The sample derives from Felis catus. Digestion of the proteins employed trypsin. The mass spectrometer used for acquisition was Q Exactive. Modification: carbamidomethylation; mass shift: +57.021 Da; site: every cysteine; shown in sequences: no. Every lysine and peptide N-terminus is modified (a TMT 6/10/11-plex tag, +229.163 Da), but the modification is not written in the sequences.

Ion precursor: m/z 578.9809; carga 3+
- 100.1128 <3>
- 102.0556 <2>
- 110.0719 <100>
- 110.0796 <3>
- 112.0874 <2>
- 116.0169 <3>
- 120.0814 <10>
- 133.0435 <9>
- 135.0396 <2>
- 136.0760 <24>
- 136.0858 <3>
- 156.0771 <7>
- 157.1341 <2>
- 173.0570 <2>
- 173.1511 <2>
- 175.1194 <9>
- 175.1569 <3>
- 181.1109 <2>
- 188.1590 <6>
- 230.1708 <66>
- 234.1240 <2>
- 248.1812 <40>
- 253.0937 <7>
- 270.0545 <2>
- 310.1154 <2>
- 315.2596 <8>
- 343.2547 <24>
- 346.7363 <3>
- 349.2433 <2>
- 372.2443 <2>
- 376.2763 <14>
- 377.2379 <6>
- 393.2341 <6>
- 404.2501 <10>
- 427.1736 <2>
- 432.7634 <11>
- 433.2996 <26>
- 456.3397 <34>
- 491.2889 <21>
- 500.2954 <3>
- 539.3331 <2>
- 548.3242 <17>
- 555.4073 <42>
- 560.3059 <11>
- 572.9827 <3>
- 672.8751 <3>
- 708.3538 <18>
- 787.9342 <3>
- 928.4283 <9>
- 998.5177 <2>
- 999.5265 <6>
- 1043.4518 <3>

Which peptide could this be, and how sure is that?
#1 LIVHN(+0.98)GYCDGK (99%)

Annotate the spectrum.
376.28  y1
433.30  y2
548.32  y3
708.35  y4
343.25  b1
456.34  b2
555.41  b3
346.74  b4^2+
404.25  b5^2+
432.76  b6^2+
315.26  a1
572.98  parent-H2O^3+
173.06  internal N(+0.98)G
253.09  internal HN(+0.98)
310.12  internal HN(+0.98)G
110.07  immonium H
133.04  immonium C(cam)
136.08  immonium Y
230.17  tag ion

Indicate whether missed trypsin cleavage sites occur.
Zero.